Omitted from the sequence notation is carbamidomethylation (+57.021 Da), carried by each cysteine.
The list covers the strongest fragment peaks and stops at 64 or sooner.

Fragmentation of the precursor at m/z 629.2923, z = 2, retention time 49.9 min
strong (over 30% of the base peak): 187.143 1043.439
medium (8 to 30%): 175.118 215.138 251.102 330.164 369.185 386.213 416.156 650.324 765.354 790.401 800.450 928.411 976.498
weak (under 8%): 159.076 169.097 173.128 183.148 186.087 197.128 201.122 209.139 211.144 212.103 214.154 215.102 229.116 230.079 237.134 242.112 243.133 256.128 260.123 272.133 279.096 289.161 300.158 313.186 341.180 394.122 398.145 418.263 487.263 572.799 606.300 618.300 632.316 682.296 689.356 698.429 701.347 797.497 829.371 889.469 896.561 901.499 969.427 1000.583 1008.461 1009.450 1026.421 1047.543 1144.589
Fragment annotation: 175.118 y1 +R, 289.161 y2 +N, 386.213 y3 +P, 487.263 y4 +T, 650.324 y5 +Y, 765.354 y6 +D, 928.411 y7 +Y, 1043.439 y8 +D, 215.138 b2 +TI, 330.164 b3 +D, 272.133 y2-NH3, 369.185 y3-NH3, 632.316 y5-H2O, 1026.421 y8-NH3, 197.128 b2-H2O, 187.143 a2, 201.122 internal ID-CO, 212.103 internal PN, 229.116 internal ID, 394.122 internal DYD
Top hit: TIDYDYTPNR (confident)
PTMs: none
Chemical formula: C55H80N14O20
Cleavages seen: 8 of 9
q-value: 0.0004
Precursor neutral mass: 1256.570 Da
Order not fixed by the main ion series: T1-I2
Apparently also in the isolation window: YDHVGVGTGTVVNRPAIK, charge 3, m/z 628.34; its peaks: 279.096 b2, 416.156 b3, 698.429 y6, 797.497 y7, 896.561 y8

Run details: The proteins were cleaved with trypsin. Data acquired on Q Exactive.